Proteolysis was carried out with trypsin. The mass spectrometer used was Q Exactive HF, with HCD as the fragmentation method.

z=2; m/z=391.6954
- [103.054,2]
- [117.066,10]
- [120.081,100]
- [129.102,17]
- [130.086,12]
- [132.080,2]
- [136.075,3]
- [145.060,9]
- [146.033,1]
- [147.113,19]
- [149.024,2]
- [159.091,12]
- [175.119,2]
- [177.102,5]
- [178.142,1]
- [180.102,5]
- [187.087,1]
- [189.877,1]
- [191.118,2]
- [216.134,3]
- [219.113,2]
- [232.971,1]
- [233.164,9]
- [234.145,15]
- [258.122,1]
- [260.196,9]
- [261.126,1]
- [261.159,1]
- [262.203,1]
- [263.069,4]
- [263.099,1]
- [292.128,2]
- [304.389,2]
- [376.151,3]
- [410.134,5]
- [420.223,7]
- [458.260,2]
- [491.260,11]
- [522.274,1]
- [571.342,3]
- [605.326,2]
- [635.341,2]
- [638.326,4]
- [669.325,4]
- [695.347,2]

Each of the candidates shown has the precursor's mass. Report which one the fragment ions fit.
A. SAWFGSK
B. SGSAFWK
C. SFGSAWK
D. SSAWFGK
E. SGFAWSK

Final answer: E, SGFAWSK. b and y ions with a match: 3 for A, 4 for B, 4 for C, 2 for D and 8 for E.

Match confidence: 0.99
Annotation: y1 (147.113); y2 (234.145); y3 (420.223); y4 (491.260); y5 (638.326); y6 (695.347); b2 (145.060); b3 (292.128); y1-H2O (129.102); y1-NH3 (130.086); y2-H2O (216.134); a2 (117.066); internal-FA-CO (191.118); internal-FA (219.113); internal-AW (258.122); Imm-F (120.081); Imm-W (159.091)